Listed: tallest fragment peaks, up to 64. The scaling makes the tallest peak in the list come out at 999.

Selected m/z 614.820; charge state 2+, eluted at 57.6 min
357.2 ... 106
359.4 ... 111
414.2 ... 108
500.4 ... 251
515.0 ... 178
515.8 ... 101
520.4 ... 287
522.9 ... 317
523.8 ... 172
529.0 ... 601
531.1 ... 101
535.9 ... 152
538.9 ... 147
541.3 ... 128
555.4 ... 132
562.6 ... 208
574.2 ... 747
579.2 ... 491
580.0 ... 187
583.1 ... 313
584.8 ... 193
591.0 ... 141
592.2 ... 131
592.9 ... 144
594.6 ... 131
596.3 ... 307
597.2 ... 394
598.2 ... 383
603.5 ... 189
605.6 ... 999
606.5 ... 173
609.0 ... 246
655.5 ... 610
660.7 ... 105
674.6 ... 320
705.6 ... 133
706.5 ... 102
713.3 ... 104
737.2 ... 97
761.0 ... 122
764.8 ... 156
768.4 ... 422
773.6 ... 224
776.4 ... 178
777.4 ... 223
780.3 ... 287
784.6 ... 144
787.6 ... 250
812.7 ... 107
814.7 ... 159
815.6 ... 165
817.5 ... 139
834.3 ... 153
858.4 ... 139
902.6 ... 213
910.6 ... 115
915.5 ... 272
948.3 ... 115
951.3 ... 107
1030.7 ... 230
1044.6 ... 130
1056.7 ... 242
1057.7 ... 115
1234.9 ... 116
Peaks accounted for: 522.9 y10²⁺ | 541.3 y5 | 574.2 b5 | 579.2 y11²⁺ | 598.2 y6 | 605.6 p-H2O²⁺ | 655.5 y7 | 768.4 y8 | 915.5 y9
Sequence: AIEM[Oxidation]LGGELGSK[Label:13C(6)15N(2)]
Confidence in the match: 99%
Modifications: oxidation on M4 and a heavy SILAC label on K12; Molecular formula: C45[13C]6H89N11[15N]2O19S; Share of listed intensity explained: 31%; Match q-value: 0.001; Species: Mus musculus; Residues the ladder does not order: E8-K12

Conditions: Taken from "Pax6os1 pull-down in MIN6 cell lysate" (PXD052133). The analysed material came from Mus musculus. Peptides were generated by digestion with trypsin. Spectra from Orbitrap Fusion, fragmentation method CID. Fragments were measured at unit resolution, so match them within 0.5 m/z.